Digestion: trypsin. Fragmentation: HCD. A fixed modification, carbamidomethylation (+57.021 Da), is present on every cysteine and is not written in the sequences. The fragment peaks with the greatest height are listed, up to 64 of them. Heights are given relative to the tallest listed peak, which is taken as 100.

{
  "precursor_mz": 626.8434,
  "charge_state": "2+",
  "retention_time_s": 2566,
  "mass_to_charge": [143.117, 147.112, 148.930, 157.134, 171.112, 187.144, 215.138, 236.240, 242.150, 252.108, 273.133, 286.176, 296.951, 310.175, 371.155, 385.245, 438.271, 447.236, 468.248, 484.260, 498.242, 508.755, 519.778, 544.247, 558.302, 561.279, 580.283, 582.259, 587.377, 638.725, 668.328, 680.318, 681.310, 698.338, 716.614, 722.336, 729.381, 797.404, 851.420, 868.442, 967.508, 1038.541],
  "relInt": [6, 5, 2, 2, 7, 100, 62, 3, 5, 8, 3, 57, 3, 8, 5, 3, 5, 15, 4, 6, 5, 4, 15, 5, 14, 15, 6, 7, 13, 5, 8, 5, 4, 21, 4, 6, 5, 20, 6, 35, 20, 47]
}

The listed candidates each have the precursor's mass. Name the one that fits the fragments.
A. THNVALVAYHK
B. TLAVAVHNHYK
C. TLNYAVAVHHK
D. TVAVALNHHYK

B. Ion matches (b and y): 2 for A, 14 for B, 4 for C and 4 for D.

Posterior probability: 99%
Peaks accounted for:
147.11,y1
310.18,y2
447.24,y3
561.28,y4
698.34,y5
797.40,y6
868.44,y7
967.51,y8
484.26,y8^2
1038.54,y9
519.78,y9^2
215.14,b2
286.18,b3
385.25,b4
544.25,y4-17
681.31,y5-17
851.42,y7-17
438.27,b5-18
187.14,a2
143.12,int AV-28
171.11,int AV
242.15,int AVA
252.11,int HN